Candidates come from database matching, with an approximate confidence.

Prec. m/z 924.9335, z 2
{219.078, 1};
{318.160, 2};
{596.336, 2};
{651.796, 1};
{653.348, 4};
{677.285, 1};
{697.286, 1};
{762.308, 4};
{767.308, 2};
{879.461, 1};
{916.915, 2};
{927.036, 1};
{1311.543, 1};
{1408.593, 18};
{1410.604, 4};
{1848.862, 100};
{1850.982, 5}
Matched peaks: 653.35 (y6); 762.31 (y13++); 1311.54 (y11); 1408.59 (y12); 1848.86 (parent)
Matches:
- LVLDPC[Carbamidomethyl]SNC[Carbamidomethyl]HGHGQVR - 0.90
Chemical formula: C75H121N27O24S2
Calculated mass: 1847.8519 Da
Measured neutral mass: 1847.852 Da
Residues the ladder does not order: L1-L3, C6-H10, G11-R16

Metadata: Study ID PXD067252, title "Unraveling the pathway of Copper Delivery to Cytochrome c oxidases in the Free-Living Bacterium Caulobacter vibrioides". Sample: Caulobacter vibrioides NA1000. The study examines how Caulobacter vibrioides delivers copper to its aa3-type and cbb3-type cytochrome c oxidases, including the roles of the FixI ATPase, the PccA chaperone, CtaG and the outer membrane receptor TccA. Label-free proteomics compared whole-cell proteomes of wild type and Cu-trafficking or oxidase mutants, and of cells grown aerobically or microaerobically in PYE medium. Sample conditions: strain: NA1000; material: whole cells. Protein digestion was performed with trypsin. Acquisition instrument: timsTOF Pro.